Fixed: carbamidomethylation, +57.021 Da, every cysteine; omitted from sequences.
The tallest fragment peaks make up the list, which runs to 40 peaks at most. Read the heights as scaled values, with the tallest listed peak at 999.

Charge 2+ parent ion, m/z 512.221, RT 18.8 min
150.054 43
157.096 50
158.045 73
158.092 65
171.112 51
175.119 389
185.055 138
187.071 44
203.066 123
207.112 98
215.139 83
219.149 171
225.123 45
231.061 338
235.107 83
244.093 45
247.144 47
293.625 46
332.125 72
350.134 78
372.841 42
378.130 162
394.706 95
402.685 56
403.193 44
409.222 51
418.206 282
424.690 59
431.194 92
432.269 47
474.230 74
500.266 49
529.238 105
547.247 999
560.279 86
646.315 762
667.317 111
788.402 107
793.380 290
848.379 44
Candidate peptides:
1. DDFVEQDR (high)
Elemental formula: C42H62N12O18; Intensity explained: 68%; Backbone bonds with an ion: 5 of 7; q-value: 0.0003; Neutral mass: 1022.427 Da; Order not fixed by the main ion series: Q6-D7
Annotation:
- y1, 175.12
- y3, 418.21
- y4, 547.25
- y5, 646.32
- y6, 793.38
- b2, 231.06
- b3, 378.13
- y1-NH3, 158.09
- y4-H2O, 529.24
- a2, 203.07
- a3, 350.13
- internal FV-CO, 219.15
- internal QD, 244.09
- internal FV, 247.14

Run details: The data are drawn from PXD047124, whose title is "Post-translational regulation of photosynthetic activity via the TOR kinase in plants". Organism(s): Nicotiana benthamiana. Sample details: material: leaf; treatment: biotin labelling; time: 30 min; extract: streptavidin enrichment of biotinylated proteins. The digest was prepared with trypsin. Recorded with HCD fragmentation (instrument: Q Exactive).